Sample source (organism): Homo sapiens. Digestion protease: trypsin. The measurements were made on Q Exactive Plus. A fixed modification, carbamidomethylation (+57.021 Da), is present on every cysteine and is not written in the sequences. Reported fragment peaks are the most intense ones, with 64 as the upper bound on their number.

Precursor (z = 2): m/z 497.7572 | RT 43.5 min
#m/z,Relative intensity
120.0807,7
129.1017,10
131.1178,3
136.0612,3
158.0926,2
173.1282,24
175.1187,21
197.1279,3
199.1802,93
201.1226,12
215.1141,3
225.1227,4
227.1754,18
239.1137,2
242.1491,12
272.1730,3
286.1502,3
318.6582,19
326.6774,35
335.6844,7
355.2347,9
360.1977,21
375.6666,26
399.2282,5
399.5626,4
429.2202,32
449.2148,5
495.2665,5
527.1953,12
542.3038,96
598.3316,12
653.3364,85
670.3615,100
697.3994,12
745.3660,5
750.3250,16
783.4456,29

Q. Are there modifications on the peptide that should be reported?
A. Yes, as follows: phosphorylation on S5.

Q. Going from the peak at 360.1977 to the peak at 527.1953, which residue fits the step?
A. The residue mass of serine (S) with phosphorylation is 166.9984, which matches the gap of 166.9976.

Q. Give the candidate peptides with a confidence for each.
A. LLQLS(ph)GQR (confidence 0.99)

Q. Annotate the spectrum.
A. [(175.1187, "y_1"), (360.1977, "y_3"), (527.1953, "y_4"), (227.1754, "b_2"), (355.2347, "b_3"), (158.0926, "y_1-NH3"), (286.1502, "y_2-NH3"), (429.2202, "y_4-H3PO4"), (215.1141, "y_4-H3PO4^2"), (542.3038, "y_5-H3PO4"), (670.3615, "y_6-H3PO4"), (750.3250, "y_6-H2O"), (335.6844, "y_6-H3PO4^2"), (375.6666, "y_6-H2O^2"), (783.4456, "y_7-H3PO4"), (199.1802, "a_2"), (242.1491, "int(LQ)")]

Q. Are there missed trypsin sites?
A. Missed sites: 0.